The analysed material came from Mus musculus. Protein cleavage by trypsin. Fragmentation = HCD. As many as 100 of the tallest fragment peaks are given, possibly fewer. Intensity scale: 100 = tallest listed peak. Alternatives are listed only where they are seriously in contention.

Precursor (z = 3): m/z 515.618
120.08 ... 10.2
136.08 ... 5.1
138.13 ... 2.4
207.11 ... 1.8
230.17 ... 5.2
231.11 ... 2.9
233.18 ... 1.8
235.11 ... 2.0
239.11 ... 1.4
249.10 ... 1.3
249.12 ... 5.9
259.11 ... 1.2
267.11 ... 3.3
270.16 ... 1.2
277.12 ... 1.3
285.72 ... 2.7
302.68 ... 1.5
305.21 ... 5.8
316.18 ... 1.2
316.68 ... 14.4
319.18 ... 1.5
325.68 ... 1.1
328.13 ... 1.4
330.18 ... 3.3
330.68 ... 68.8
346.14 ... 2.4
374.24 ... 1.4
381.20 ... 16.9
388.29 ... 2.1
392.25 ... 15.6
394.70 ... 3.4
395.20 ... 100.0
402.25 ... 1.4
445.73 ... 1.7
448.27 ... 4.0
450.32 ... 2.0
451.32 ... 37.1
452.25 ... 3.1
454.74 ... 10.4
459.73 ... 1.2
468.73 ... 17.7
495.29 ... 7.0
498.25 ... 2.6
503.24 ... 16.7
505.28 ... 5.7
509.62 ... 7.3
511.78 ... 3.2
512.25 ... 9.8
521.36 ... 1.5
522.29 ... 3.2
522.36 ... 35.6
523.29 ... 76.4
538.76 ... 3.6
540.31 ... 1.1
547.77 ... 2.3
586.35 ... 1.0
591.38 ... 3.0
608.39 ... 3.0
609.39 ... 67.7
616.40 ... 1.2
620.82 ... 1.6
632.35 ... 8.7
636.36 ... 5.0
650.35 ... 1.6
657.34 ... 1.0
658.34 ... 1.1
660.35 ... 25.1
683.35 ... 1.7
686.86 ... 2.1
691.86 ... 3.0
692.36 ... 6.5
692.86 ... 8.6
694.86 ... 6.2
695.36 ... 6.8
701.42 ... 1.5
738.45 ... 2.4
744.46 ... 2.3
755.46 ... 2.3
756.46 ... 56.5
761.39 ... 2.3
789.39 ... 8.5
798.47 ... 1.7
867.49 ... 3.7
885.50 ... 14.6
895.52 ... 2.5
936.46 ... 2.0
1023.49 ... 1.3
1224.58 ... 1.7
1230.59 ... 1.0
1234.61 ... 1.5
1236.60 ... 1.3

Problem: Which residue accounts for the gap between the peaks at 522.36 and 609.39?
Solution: With a residue mass of 87.03, serine (S) matches the gap of 87.03.

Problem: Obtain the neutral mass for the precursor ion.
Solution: 1543.832 Da, i.e. (m/z − 1.00728) × 3.

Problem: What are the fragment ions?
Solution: y1 +K(tmtpro) (451.32); y2 +A (522.36); y3 +S (609.39); y4 +F (756.46); y5 +E (885.50); y6^2 +H (511.78); b1 +(tmtpro)-S (392.25); b2 +M (523.29); b3 +H (660.35); b3^2 (330.68); b4 +E (789.39); b4^2 (395.20); b5 +F (936.46); b5^2 (468.73); b6 +S (1023.49); b6^2 (512.25); b7^2 +A (547.77); y3-H2O (591.38); y4-H2O (738.45); y5-H2O (867.49); b2-H2O (505.28); b5-H2O^2 (459.73); b6-H2O^2 (503.24); b7-H2O^2 (538.76); a2 (495.29); a3 (632.35); a4 (761.39); precursor-H2O^3 (509.62); int FS-CO (207.11); int FS (235.11); int HE-CO (239.11); int HE-H2O (249.10); int EF-CO (249.12); int EF-H2O (259.11); int HE (267.11); int EF (277.12); imm F (120.08); cleaved tag (305.21)

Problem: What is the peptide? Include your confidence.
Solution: (tmtpro)-SMHEFSAK(tmtpro) [firm, 99%]

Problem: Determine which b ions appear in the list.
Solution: b1, b2, b3, b4, b5, b6 and b7.